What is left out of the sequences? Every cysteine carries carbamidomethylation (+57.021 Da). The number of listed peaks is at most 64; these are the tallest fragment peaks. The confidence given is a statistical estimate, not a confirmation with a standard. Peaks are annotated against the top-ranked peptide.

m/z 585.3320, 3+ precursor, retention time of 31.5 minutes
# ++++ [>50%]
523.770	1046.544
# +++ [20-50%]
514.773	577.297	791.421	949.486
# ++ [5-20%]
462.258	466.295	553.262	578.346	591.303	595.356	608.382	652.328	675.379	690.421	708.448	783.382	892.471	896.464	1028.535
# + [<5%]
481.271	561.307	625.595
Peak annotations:
462.258  y4
591.303  y5
791.421  y7
892.471  y8
949.486  y9
1046.544  y10
523.770  y10++
595.356  b5
708.448  b6
1028.535  y10-H2O
514.773  y10-H2O++
690.421  b6-H2O
ID: QKLPQLPGTSIESVEK
P(correct): 0.90
Could also be: none found
PTMs: none; Elemental formula: C77H132N20O26; Theoretical neutral mass: 1752.9622 Da; Error: +6.8 ppm; Cleavages seen: 7 of 15; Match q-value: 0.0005; Neutral mass: 1752.974 Da

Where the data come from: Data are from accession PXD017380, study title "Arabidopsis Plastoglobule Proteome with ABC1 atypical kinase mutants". The sample was taken from Arabidopsis thaliana. Proteolysis was carried out with trypsin. Which instrument? Q Exactive.